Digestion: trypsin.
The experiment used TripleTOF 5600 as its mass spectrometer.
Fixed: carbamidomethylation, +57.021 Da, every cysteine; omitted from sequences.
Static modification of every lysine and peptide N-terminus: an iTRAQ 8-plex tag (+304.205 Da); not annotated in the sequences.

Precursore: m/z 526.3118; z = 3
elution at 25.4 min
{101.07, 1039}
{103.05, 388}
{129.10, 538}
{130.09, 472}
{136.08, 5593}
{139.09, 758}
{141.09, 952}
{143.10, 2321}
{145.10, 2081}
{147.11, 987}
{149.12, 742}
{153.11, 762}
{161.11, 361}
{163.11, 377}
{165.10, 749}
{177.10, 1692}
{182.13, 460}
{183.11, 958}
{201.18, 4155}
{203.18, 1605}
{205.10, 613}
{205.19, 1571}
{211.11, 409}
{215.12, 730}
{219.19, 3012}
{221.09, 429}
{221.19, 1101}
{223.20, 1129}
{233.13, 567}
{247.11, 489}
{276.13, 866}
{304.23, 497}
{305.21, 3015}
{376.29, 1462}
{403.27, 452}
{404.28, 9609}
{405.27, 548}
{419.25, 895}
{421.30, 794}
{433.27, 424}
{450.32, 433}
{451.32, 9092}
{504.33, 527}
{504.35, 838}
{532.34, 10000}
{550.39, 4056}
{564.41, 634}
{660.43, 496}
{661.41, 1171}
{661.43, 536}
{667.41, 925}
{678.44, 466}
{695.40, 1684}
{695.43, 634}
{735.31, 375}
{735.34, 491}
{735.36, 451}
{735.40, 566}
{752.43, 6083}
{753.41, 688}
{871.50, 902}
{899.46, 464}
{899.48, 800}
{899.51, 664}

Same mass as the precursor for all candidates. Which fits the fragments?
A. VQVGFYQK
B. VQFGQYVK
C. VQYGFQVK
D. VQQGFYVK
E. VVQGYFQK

Candidate C, VQYGFQVK.

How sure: secure
Assigned peaks: 451.32: y1+ | 550.39: y2+ | 678.44: y3+ | 404.28: b1+ | 532.34: b2+ | 695.40: b3+ | 752.43: b4+ | 899.48: b5+ | 660.43: y3-H2O+ | 661.41: y3-NH3+ | 735.40: b4-NH3+ | 376.29: a1+ | 504.35: a2+ | 667.41: a3+ | 177.10: int(GF-CO) | 205.10: int(GF) | 221.09: int(YG) | 276.13: int(FQ) | 101.07: Q immonium | 136.08: Y immonium | 305.21: whole tag